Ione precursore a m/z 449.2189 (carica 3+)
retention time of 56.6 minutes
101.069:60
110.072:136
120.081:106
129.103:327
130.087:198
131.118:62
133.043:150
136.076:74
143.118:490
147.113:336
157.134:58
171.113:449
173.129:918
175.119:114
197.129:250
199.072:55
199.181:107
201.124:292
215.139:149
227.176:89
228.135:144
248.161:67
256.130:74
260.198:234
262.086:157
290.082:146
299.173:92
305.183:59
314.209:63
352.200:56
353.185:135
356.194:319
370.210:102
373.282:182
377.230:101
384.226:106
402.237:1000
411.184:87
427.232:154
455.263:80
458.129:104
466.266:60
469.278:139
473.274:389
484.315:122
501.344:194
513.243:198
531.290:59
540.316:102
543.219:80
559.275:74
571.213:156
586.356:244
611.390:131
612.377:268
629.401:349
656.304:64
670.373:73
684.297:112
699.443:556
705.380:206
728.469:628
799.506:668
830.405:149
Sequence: IC[Carbamidomethyl]ELC[Carbamidomethyl]C[Carbamidomethyl]HLLK
How sure: fairly high
Mods: carbamidomethylation on C2, carbamidomethylation on C5 and carbamidomethylation on C6 | Formula: C56H96N16O16S3 | Bonds covered: 5 of 9 | From protein: Uncharacterized protein (g.7093, A0A1B6FEJ7) | Protein positions: 98-107 | Order not fixed by the main ion series: I1-L4, C6-H7
Matched peaks: 110.072 = imm(H), 129.103 = y1-H2O, 130.087 = y1-NH3, 133.043 = imm(C(cam)), 147.113 = y1, 260.198 = y2, 373.282 = y3, 670.373 = y5, 830.405 = y6

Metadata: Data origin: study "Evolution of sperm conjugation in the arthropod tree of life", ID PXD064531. Experimental condition: organism: Cuerna striata; material: spermatostyles (pooled from several males); extract: SDS-PAGE gel slice, in-gel tryptic digest; fraction: gel slice 3. Protease: trypsin. Spectra were acquired on Orbitrap Fusion Lumos.